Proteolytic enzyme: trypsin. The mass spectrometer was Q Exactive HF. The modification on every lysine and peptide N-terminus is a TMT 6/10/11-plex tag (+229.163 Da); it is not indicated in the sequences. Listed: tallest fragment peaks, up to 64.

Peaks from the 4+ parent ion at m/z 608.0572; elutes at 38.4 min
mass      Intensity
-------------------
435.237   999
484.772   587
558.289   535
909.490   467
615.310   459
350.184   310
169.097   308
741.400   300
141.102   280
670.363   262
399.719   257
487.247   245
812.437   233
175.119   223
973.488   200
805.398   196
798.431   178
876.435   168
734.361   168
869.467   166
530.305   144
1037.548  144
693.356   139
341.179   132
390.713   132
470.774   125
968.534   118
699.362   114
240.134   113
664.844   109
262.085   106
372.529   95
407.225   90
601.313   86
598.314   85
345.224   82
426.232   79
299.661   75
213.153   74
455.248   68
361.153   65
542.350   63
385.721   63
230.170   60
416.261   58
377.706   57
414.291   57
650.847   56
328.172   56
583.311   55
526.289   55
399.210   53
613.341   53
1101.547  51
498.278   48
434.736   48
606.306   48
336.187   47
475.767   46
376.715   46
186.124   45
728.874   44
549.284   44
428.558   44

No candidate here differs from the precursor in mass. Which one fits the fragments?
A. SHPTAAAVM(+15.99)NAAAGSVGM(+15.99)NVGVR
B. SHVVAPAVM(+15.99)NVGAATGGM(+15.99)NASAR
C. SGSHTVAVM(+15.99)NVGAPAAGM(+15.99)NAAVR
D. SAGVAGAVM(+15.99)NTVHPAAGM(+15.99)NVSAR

Answer C: SGSHTVAVM(+15.99)NVGAPAAGM(+15.99)NAAVR. Counting the matched b and y ions gives 1 for A, 1 for B, 25 for C and 1 for D.

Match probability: 0.99
Assignments: [(175.119, "y1"), (345.224, "y3"), (416.261, "y4"), (530.305, "y5"), (734.361, "y7"), (805.398, "y8"), (876.435, "y9"), (973.488, "y10"), (487.247, "y10 2+"), (1101.547, "y12"), (598.314, "b4"), (299.661, "b4 2+"), (699.362, "b5"), (350.184, "b5 2+"), (798.431, "b6"), (399.719, "b6 2+"), (869.467, "b7"), (435.237, "b7 2+"), (968.534, "b8"), (484.772, "b8 2+"), (558.289, "b9 2+"), (615.310, "b10 2+"), (664.844, "b11 2+"), (693.356, "b12 2+"), (728.874, "b13 2+"), (613.341, "y6-CH4SO"), (670.363, "y7-CH4SO"), (741.400, "y8-CH4SO"), (812.437, "y9-CH4SO"), (909.490, "y10-CH4SO"), (455.248, "y10-CH4SO 2+"), (1037.548, "y12-CH4SO"), (341.179, "b5-H2O 2+"), (390.713, "b6-H2O 2+"), (426.232, "b7-H2O 2+"), (475.767, "b8-H2O 2+"), (549.284, "b9-H2O 2+"), (606.306, "b10-H2O 2+"), (141.102, "int. AP-CO"), (169.097, "int. AP"), (240.134, "int. APA"), (262.085, "int. M(+15.99)N"), (361.153, "int. VM(+15.99)N"), (230.170, "cleaved tag")]